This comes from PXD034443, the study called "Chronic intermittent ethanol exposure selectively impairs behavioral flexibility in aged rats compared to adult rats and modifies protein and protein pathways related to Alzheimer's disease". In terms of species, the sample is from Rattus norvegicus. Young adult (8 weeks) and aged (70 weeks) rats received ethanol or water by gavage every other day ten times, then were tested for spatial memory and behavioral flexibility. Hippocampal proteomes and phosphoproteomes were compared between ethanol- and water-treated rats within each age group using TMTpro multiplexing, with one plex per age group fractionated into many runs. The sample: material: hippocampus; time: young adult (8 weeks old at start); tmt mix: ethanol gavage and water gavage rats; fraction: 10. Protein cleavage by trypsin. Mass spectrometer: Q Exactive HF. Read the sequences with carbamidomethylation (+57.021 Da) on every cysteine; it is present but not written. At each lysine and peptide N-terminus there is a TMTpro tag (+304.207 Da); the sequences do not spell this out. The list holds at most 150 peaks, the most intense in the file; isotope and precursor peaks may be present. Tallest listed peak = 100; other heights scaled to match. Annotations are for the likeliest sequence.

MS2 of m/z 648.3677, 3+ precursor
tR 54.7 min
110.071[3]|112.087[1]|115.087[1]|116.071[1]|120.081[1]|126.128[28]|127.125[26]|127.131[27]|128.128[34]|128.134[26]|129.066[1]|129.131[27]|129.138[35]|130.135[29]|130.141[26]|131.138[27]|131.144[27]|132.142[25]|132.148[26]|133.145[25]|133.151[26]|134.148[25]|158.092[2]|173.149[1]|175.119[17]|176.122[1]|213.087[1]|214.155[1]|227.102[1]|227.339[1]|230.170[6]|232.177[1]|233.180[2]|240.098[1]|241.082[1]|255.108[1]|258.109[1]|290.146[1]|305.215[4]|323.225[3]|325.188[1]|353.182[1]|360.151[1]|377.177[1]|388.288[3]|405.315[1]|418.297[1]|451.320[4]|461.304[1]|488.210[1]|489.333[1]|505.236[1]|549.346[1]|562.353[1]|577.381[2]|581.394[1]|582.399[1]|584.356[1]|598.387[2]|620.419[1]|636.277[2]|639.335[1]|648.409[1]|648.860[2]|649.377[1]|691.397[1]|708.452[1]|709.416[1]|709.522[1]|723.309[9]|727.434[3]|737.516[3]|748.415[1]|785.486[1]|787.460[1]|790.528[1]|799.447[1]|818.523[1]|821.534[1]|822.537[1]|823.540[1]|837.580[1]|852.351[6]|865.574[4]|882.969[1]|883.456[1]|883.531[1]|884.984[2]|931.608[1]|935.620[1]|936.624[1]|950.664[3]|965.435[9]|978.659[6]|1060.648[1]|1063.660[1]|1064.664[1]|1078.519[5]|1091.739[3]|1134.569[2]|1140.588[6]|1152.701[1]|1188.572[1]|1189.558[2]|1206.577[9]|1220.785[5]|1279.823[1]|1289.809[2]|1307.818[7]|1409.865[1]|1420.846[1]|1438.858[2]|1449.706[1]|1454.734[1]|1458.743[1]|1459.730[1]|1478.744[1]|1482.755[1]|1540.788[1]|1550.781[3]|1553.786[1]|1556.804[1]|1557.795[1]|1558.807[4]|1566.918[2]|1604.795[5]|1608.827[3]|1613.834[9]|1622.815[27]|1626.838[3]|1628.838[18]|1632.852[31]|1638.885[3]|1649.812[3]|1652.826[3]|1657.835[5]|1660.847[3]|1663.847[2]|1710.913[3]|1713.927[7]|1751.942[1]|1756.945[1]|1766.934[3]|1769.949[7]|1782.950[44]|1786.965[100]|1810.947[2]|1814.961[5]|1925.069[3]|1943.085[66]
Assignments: 112.087: R-NH3 immonium, 126.128: tag reporter, 127.125: tag reporter, 127.131: tag reporter, 128.128: tag reporter, 128.134: tag reporter, 129.131: tag reporter, 129.138: tag reporter, 130.135: tag reporter, 130.141: tag reporter, 131.138: tag reporter, 131.144: tag reporter, 132.142: tag reporter, 132.148: tag reporter, 133.145: tag reporter, 133.151: tag reporter, 134.148: tag reporter, 158.092: y1-NH3, 175.119: y1, 176.122: y1 13C, 290.146: y2, 305.215: cleaved tag, 360.151: y3-NH3, 377.177: y3, 488.210: y4-NH3, 505.236: y4, 636.277: y5, 709.522: a1, 723.309: y6, 737.516: b1, 837.580: a2, 852.351: y7, 865.574: b2, 884.984: b10²⁺, 950.664: a3, 965.435: y8, 978.659: b3, 1078.519: y9, 1091.739: b4, 1188.572: y10-H2O, 1189.558: y10-NH3, 1206.577: y10, 1220.785: b5, 1279.823: a6, 1289.809: b6-H2O, 1307.818: b6, 1420.846: b7-H2O, 1438.858: b7, 1566.918: b8, 1751.942: b10-NH3, 1943.085: precursor
Best match: KQILESMQSDR (confident)
Formula: C70[13C]14H145N19[15N]4O26S; Matched intensity: 62%; Bonds covered: 10 of 10; Protein's organism: Rattus norvegicus; Neutral mass: 1942.081 Da